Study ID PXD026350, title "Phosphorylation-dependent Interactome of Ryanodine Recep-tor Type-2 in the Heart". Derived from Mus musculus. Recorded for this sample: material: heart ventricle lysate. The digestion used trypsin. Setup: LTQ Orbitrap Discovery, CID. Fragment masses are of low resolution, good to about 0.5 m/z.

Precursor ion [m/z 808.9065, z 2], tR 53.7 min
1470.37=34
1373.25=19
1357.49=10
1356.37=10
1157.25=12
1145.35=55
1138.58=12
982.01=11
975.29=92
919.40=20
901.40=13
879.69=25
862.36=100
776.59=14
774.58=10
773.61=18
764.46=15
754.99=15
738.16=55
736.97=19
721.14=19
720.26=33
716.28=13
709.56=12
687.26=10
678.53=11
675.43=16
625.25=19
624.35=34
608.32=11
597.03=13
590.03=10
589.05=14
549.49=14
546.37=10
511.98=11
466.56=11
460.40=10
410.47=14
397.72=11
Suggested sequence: (cam)-GEGGNGLLAAMEEAIK - doubtful, 20%; else GE(cam)GGNGLLAAMEEAIK - doubtful, 20%
Observed mass: 1615.798 Da
Peaks accounted for, assuming the first:
589.05 y5
720.26 y6
862.36 y8
975.29 y9
1145.35 y11
1373.25 y14
687.26 y14++
754.99 b8
1157.25 b12
1470.37 b15
1356.37 y14-NH3
511.98 b6-NH3
736.97 b8-H2O
738.16 b8-NH3
721.14 y6 iso1